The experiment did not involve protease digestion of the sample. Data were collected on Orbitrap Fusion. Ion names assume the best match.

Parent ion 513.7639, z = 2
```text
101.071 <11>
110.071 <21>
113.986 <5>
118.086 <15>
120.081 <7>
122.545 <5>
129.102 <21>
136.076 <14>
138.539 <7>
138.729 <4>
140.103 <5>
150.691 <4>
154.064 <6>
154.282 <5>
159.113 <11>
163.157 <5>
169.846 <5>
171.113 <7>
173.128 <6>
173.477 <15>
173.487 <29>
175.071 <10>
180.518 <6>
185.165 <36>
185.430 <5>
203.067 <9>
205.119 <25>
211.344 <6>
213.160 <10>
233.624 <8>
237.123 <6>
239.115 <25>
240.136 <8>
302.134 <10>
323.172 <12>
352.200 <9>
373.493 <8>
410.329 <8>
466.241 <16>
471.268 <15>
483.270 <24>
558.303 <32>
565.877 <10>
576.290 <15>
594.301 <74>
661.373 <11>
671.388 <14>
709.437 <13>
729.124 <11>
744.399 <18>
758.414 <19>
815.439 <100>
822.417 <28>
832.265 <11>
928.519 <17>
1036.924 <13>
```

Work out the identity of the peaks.
118.086 -> y(1) +V, 205.119 -> y(2) +S, 239.115 -> b(2) +HT, 352.200 -> b(3) +L, 466.241 -> b(4) +N, 233.624 -> b(4)^2, 594.301 -> b(5) +Q, 822.417 -> b(7) +ID, 302.134 -> y(3)-H2O, 576.290 -> b(5)-H2O, 101.071 -> imm. Q, 110.071 -> imm. H

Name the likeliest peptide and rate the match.
HTLNQIDSV (prob. 99%)

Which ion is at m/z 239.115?
m/z: 239.115 | Ion: b(2) | Description: the first 2 residues (HT), charge 1+

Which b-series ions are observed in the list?
b2, b3, b4, b5 and b7.

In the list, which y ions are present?
y1 and y2.

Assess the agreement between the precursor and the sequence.
-0.9 ppm, based on a calculated m/z of 513.7644.